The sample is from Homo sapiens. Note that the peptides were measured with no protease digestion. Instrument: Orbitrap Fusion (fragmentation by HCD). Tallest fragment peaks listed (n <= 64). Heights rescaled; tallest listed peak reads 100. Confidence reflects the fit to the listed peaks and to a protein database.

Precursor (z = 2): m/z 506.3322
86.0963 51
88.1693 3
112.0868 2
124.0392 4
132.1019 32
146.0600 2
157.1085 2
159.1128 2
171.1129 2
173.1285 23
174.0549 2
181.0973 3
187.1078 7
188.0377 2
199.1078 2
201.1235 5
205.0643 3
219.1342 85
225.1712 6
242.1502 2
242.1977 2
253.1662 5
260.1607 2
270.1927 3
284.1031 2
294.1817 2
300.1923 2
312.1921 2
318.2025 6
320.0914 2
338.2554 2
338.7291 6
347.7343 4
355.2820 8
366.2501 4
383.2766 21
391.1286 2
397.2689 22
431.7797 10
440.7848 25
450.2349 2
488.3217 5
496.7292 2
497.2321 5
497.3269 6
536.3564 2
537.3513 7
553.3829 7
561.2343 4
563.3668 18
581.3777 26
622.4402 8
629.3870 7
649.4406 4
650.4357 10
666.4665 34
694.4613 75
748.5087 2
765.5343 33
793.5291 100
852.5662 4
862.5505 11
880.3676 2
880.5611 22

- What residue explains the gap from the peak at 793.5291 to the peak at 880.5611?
  Measured gap 87.0320 versus residue mass 87.0320: a match to serine (S).

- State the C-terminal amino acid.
  Leucine or isoleucine, written L/I.

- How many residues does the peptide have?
  9 residues in total.

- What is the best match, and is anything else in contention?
  RLIPTLVSI [0.99]

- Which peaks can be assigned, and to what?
  b_7 793.53; y_2 219.13; b_6 694.46; L/I immonium 86.10; a_6 666.47; a_7 765.53; y_1 132.10; b_5 581.38; b_8^2+ 440.78; b_8 880.56; b_7^2+ 397.27; b_3 383.28; b_5-H2O 563.37; b_8-H2O 862.55; b_8-H2O^2+ 431.78; a_3 355.28; y_6 629.39; VS internal 187.11; a_5 553.38; y_3 318.20; p-H2O^2+ 497.33; b_6-H2O^2+ 338.73; y_2-H2O 201.12; b_2-NH3 253.17; b_6^2+ 347.73; a_8 852.57; b_3-NH3 366.25; b_2 270.19; PT-H2O internal 181.10; PT internal 199.11; IPT internal 312.19; IPT-H2O internal 294.18; VS-CO internal 159.11; y_3-H2O 300.19; PT-CO internal 171.11; a_2 242.20; R-NH3 immonium 112.09

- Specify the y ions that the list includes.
  y1, y2, y3 and y6.

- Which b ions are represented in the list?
  b2, b3, b5, b6, b7 and b8.

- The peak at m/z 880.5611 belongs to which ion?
  It is b_8 at m/z 880.5611: the first 8 residues (RLIPTLVS), charge 1+.